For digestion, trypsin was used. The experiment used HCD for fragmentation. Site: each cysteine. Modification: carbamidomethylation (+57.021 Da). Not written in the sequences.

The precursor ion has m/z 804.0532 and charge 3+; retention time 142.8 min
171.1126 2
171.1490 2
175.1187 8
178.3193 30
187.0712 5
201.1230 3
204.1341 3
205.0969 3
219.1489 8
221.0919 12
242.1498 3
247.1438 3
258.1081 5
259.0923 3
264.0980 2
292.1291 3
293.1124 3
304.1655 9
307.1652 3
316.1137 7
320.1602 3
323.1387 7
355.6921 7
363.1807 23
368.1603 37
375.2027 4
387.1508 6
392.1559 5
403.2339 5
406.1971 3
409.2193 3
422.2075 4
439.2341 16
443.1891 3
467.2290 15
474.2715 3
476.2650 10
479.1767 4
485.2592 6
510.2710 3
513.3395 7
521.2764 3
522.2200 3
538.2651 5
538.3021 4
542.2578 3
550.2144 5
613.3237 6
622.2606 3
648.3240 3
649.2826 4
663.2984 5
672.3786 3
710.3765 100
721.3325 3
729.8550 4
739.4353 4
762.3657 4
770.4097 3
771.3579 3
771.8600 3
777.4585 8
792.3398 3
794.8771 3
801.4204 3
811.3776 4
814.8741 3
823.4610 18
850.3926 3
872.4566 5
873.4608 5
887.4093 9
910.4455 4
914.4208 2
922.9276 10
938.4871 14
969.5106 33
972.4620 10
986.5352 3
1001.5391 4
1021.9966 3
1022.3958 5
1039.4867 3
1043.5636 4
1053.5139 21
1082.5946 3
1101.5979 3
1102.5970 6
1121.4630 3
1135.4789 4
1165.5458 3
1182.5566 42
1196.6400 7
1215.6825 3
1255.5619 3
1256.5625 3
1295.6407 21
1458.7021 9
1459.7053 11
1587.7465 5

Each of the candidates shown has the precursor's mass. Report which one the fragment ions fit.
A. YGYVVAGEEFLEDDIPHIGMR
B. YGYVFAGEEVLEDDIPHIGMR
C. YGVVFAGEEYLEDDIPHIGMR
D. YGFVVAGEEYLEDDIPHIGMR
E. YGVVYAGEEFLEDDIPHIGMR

The answer is D.

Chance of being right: 99%
Ions assigned: 171.1126 internal VA | 175.1187 y1 | 187.0712 internal GE | 205.0969 internal GF | 219.1489 internal FV-CO | 221.0919 b2 | 247.1438 internal FV | 258.1081 internal AGE | 259.0923 internal EE | 293.1124 internal EY | 304.1655 internal GFV | 307.1652 y5 2+ | 316.1137 internal GEE | 355.6921 y6 2+ | 363.1807 y3 | 368.1603 b3 | 387.1508 internal AGEE | 403.2339 internal GFVV | 406.1971 internal EYL | 439.2341 a4 | 467.2290 b4 | 476.2650 y4 | 479.1767 internal GEEY | 613.3237 y5 | 648.3240 y11 2+ | 710.3765 y6 | 729.8550 y12 2+ | 823.4610 y7 | 850.3926 y14-NH3 2+ | 887.4093 y15 2+ | 914.4208 y16-NH3 2+ | 922.9276 y16 2+ | 938.4871 y8 | 972.4620 y17 2+ | 1021.9966 y18 2+ | 1053.5139 y9 | 1182.5566 y10 | 1295.6407 y11 | 1458.7021 y12 | 1459.7053 y12 iso1 | 1587.7465 y13